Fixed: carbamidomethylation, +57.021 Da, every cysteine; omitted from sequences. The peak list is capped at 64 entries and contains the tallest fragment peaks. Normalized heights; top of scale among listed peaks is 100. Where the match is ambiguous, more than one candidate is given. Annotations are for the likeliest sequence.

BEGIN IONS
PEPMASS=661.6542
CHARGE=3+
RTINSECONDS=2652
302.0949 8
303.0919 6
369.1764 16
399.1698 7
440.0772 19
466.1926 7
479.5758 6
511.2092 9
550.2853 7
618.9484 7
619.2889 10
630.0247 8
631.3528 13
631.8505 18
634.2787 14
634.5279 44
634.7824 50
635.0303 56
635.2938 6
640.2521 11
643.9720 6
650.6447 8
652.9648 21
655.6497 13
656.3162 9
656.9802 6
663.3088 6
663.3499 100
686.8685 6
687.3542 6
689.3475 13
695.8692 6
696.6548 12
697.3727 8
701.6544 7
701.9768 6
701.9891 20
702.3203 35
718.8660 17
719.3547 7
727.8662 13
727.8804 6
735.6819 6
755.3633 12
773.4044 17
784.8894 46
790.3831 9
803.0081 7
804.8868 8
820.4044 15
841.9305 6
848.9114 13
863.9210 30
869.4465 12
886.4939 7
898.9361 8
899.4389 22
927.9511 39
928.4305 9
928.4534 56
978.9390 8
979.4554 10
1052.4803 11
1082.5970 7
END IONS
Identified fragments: y7 = 869.4465, y11(2+) = 663.3499, y12(2+) +E = 727.8662, y13(2+) +N = 784.8894, y15(2+) +DL = 898.9361, b3 +EGD = 302.0949, y12-CH4SO(2+) = 695.8692, y12-H2O(2+) = 718.8660, y12-NH3(2+) = 719.3547, b5-H2O = 511.2092, b6-H2O = 640.2521, p-H2O(3+) = 655.6497
Leading candidate: EGDLNEPM(ox)LVEHDLSIR
Est. probability: 0.90
Modified residues: oxidation on M8 | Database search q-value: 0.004 | Source protein: 3-ketoacyl-CoA thiolase (NEF87_001314, A0ABY6HRC0) | Residues: 224-240 | Observed mass: 1981.941 Da | Stretches of unproven order: E1-G2, P7-V10, E11-R17

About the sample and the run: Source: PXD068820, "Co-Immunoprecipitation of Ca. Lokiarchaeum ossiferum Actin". The material is from Candidatus Lokiarchaeum ossiferum. The sample: material: formaldehyde-crosslinked cell lysate; treatment: anti-Lokiactin antibody pull-down; extract: immunoprecipitation, on-bead digest. Enzymatic digestion was performed using trypsin. Acquired on timsTOF HT.